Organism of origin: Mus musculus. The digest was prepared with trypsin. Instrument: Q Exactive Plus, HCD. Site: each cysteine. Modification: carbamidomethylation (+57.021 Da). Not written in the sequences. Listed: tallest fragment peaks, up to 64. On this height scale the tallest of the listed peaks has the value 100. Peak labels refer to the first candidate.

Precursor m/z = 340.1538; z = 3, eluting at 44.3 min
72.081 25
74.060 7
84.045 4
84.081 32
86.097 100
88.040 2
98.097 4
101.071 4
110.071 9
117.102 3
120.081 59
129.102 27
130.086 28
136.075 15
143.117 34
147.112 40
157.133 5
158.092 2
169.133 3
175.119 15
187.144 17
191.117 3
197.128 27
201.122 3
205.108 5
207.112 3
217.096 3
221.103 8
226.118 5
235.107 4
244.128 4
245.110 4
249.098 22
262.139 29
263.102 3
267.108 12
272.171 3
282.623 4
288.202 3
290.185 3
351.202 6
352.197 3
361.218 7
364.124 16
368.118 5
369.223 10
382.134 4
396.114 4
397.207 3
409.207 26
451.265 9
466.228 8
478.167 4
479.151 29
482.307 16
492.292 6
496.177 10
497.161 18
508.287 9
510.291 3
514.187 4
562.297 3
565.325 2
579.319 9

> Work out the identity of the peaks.
Imm-L/I	86.097
Imm-F	120.081
y1	147.112
Imm-K-17	84.081
y2	262.139
b4-18	479.151
y1-17	130.086
y1-18	129.102
y3	409.207
b2-18	249.098
b4	497.161
b3-18	364.124
b2	267.108
Imm-H	110.071
y1(2+)	74.060
y3(2+)	205.108
internal-HDD	368.118
internal-FD-28	235.107
b3	382.134
y2-18	244.128
Imm-E-18	84.045
y2-17	245.110
internal-FD	263.102
Imm-D	88.040

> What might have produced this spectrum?
EHDDIFDK
Reliability: firm, 99%
Competing matches: -

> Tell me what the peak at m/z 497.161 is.
m/z 497.161 represents b4, namely the first 4 residues (EHDD), charge 1+.

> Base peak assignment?
What appears at m/z 86.097 is Imm-L/I, namely the immonium ion of leucine or isoleucine.

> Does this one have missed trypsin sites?
It has none.